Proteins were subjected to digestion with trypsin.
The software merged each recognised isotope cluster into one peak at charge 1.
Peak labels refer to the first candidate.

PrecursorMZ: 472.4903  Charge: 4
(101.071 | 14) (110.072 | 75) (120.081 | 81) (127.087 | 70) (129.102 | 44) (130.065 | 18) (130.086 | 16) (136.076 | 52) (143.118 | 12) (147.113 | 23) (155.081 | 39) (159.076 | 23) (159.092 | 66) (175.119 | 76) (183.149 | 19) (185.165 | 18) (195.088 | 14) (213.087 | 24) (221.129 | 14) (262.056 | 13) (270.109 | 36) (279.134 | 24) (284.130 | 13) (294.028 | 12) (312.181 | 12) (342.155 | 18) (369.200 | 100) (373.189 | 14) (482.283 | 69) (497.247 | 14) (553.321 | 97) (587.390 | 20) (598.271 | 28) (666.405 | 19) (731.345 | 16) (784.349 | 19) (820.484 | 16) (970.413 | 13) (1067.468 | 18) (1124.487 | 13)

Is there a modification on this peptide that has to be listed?
None to report.

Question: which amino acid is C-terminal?
Arginine (R)

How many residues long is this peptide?
Peptide length = 18 residues.

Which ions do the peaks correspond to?
y1 at 175.119, y2 at 312.181, y3 at 369.200, y4 at 482.283, y5 at 553.321, y6 at 666.405, y8 at 820.484, b2 at 155.081, b3 at 270.109, b10 at 1067.468, b11 at 1124.487, a2 at 127.087, internal GH at 195.088, internal PD at 213.087, internal GFH at 342.155, immonium Q at 101.071, immonium H at 110.072, immonium F at 120.081, immonium W at 159.092

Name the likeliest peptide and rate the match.
GPDAWGFHAQGPIALGHR
ID confidence: 99%

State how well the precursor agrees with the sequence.
Referenced to the computed m/z of 472.4907, the error is -0.8 ppm.

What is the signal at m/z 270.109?
Ion: b3. m/z: 270.109. Corresponds to the first 3 residues (GPD), charge 1+.